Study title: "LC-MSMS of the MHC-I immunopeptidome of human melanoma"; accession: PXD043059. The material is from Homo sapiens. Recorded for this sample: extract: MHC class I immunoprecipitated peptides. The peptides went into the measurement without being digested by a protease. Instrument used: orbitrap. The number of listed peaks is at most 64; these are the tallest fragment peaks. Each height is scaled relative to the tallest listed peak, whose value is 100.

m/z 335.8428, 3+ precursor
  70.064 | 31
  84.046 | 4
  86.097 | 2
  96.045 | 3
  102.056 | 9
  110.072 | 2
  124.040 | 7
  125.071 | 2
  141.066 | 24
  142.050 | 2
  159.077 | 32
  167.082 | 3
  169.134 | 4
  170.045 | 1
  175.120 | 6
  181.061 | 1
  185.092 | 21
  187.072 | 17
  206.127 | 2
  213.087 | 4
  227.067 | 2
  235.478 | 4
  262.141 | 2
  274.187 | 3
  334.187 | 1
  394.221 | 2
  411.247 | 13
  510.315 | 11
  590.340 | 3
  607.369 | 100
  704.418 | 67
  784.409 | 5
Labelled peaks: 175.120 y1; 274.187 y2; 411.247 y3; 206.127 y3^2; 510.315 y4; 607.369 y5; 704.418 y6; 235.478 y6^3; 187.072 b2; 394.221 y3-NH3; 590.340 y5-NH3; 159.077 a2; 185.092 DP-CO internal; 213.087 DP internal; 334.187 PVH internal; 70.064 Imm-P; 84.046 Imm-E-H2O; 102.056 Imm-E; 110.072 Imm-H
ID: GEDPPVHVR [0.99]
PTMs: none
Formula: C43H68N14O14
Precursor mass error: +2.6 ppm
Intensity explained: 85%
Cleavages seen: 7 of 8
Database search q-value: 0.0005
From protein: Nephrocystin-4 (NPHP4, O75161)
Precursor neutral mass: 1004.507 Da